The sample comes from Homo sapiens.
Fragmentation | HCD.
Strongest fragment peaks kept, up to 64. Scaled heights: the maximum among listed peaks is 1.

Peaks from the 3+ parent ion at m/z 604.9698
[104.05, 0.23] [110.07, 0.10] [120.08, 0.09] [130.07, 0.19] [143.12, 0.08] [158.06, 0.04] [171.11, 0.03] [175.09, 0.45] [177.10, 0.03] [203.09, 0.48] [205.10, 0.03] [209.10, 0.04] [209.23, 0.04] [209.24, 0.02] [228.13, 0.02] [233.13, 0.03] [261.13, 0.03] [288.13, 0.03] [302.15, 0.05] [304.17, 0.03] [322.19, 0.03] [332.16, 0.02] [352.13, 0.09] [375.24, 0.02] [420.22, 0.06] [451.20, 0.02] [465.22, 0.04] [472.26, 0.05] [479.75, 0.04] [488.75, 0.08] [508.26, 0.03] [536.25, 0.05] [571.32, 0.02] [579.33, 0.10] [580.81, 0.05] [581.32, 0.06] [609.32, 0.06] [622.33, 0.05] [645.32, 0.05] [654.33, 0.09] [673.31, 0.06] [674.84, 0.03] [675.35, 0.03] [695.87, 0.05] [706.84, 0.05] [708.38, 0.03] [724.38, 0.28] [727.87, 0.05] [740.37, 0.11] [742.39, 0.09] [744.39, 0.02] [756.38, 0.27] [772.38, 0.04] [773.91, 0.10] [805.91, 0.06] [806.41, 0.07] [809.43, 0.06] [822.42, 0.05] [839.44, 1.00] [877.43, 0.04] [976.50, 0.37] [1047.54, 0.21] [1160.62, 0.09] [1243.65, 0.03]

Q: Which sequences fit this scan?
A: MAVGFM[Oxidation]LAHPYGFTRV, very strong, 99%

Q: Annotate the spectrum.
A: 375.24 (y3), 579.33 (y5), 742.39 (y6), 839.44 (y7), 420.22 (y7^2), 976.50 (y8), 488.75 (y8^2), 1047.54 (y9), 1160.62 (y10), 580.81 (y10^2), 654.33 (y11^2), 727.87 (y12^2), 756.38 (y13^2), 805.91 (y14^2), 203.09 (b2), 302.15 (b3), 724.38 (y6-18), 822.42 (y7-17), 479.75 (y8-18^2), 1243.65 (y11-64), 622.33 (y11-64^2), 695.87 (y12-64^2), 773.91 (y14-64^2), 175.09 (a2), 143.12 (int. AV-28), 171.11 (int. AV), 177.10 (int. GF-28), 205.10 (int. GF), 209.10 (int. AH), 228.13 (int. AVG), 233.13 (int. M[Oxidation]L-28), 261.13 (int. M[Oxidation]L), 304.17 (int. VGF), 322.19 (int. LAH), 332.16 (int. M[Oxidation]LA), 352.13 (int. GFM[Oxidation]), 451.20 (int. VGFM[Oxidation]), 465.22 (int. GFM[Oxidation]L), 104.05 (Imm-M), 110.07 (Imm-H), 120.08 (Imm-F), 581.32 (y10^2 M+1), 806.41 (y14^2 M+1)